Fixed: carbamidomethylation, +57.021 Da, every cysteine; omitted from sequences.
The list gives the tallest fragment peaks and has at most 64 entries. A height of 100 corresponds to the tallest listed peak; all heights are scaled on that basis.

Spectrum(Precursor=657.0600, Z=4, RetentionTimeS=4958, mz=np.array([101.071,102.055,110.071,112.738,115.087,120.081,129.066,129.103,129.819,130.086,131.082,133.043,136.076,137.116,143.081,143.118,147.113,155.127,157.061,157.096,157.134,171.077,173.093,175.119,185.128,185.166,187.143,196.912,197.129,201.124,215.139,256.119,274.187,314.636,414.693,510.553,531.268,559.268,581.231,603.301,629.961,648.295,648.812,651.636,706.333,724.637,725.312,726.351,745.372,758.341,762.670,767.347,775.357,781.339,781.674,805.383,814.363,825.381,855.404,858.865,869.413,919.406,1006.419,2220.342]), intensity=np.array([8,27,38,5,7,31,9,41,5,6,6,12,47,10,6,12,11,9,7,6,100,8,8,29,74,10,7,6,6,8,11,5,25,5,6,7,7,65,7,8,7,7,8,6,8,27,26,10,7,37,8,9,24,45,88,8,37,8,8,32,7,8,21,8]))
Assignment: ALVGICTGHSNPGEDARDGDAEEVR
Est. probability: 0.90
Modified residues: only the fixed ones
Chemical formula: C105H169N35O42S
Theoretical neutral mass: 2624.1885 Da
Share of listed intensity explained: 61%
Observed mass: 2624.211 Da
Order not shown by the fragments: A1-L2, G4-I5, C6-H9, S10-N11, P12-D15, A16-D18, G19-E23
Ions assigned: imm. E (102.06), imm. H (110.07), internal VG-28 (129.10), imm. C(cam) (133.04), internal VG (157.10), a2 (157.13), y1 (175.12), b2 (185.13), y2 (274.19), y10^2+ (559.27), y20^3+ (724.64), y14^2+ (758.34), y7 (775.36), y22^3+ (781.34), y22^3+ 13C (781.67), y23^3+ (814.36), y16^2+ (858.87)

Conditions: The analysed material came from Homo sapiens. Sample details: material: formalin-fixed paraffin-embedded tumor tissue; clinical group: diffuse large B-cell lymphoma; mixed: patient tumor and super-SILAC cell line standard; extract: tryptic peptides, strong anion exchange fractionation. Protease used: trypsin. Fragmented by HCD.